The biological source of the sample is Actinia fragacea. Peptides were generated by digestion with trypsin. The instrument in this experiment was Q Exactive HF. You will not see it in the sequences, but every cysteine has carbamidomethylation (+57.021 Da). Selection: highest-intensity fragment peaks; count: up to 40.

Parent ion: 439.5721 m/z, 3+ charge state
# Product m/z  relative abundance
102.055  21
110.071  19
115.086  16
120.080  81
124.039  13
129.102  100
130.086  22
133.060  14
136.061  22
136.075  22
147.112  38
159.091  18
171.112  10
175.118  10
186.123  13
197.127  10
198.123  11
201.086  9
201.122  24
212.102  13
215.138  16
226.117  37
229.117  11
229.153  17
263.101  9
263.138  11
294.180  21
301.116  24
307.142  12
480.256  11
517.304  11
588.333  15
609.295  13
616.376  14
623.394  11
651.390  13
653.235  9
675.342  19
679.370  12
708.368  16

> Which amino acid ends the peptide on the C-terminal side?
That is lysine (K).

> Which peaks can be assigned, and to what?
102.055 E immonium, 120.080 F immonium, 129.102 y1-H2O, 130.086 y1-NH3, 147.112 y1, 159.091 W immonium, 186.123 b2, 294.180 y2, 480.256 y3, 609.295 y4, 708.368 y5

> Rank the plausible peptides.
#1 GKPQPTVEWFK	high, 99%

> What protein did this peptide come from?
Titin-like isoform X3 (LOC116288075, A0A6P8HDK5, Actinia tenebrosa), residues 5845 to 5855.

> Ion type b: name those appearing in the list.
b2.